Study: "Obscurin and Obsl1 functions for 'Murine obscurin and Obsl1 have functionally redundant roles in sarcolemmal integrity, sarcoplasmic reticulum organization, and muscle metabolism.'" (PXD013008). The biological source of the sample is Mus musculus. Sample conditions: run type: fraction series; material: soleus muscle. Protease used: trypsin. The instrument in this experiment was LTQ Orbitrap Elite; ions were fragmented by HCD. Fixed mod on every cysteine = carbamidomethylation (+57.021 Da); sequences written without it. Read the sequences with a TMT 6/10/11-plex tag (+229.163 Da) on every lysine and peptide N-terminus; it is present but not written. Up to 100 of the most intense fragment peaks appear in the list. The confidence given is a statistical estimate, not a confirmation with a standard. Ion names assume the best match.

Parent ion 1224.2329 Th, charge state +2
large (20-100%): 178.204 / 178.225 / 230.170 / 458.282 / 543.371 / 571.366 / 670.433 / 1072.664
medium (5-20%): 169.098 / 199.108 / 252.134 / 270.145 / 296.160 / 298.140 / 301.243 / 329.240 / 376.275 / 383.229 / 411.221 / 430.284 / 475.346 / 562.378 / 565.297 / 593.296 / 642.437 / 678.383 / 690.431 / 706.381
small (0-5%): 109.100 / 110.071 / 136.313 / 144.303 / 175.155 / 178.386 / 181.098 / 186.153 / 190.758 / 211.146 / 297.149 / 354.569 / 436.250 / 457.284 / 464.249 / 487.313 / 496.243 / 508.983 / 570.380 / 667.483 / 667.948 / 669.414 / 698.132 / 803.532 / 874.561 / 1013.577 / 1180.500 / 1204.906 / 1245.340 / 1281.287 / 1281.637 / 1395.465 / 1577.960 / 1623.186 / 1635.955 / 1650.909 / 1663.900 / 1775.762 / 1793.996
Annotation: 169.10 int. PA | 181.10 int. PT-H2O | 199.11 int. PT | 211.15 int. IP | 230.17 tag ion | 252.13 int. TPA-H2O | 270.15 int. TPA | 296.16 int. PPT | 298.14 int. PAE | 301.24 a1 | 329.24 b1 | 376.28 y1 | 383.23 int. IPTA | 430.28 a2 | 458.28 b2 | 464.25 int. PPTPA | 475.35 y2 | 496.24 int. PTPAE | 543.37 a3 | 562.38 y3 | 571.37 b3 | 593.30 int. PPTPAE | 642.44 a4 | 670.43 b4 | 690.43 y4 | 803.53 y5 | 874.56 y6 | 1072.66 y8
Candidate sequences: {"VELVPPTPAEIPTAIQSVK": 0.99}
Precursor error: +2.4 ppm
Matched intensity: 73%
Bonds covered: 11 of 18
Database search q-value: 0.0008
Protein match: ATP synthase F(0) complex subunit g, mitochondrial (Atp5mg, Q9CPQ8)
Position in protein: 36-54
Taxon: Mus musculus